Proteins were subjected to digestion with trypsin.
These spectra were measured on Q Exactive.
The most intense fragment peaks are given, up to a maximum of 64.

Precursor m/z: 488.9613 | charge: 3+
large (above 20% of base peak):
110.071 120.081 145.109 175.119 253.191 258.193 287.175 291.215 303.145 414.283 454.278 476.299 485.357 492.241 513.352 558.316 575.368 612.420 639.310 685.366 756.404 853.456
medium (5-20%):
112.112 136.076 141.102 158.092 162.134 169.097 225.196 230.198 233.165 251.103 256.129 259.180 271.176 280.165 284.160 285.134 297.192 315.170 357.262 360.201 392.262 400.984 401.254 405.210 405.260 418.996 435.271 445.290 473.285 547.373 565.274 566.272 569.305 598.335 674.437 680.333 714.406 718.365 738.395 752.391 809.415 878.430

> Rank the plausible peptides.
- (itraq4)-LVGVVPASYFIR	very high

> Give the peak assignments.
120.081 [imm(F)], 136.076 [imm(Y)], 141.102 [int PA-CO], 145.109 [tag ion], 158.092 [y1-NH3], 169.097 [int PA], 175.119 [y1], 230.198 [a1], 251.103 [int SY], 256.129 [int PAS], 258.193 [b1], 271.176 [y2-NH3], 357.262 [b2], 414.283 [b3], 435.271 [y3], 485.357 [a4], 513.352 [b4], 598.335 [y4], 612.420 [b5], 685.366 [y5], 738.395 [y6-H2O], 756.404 [y6], 853.456 [y7]

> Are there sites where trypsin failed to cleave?
Count: 0.

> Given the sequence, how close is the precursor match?
The expected m/z is 488.9614, making the error -0.1 ppm.

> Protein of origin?
Leucine rich repeat containing 74A (Lrrc74a, A0A1Y7VMD6), residues 77 to 88.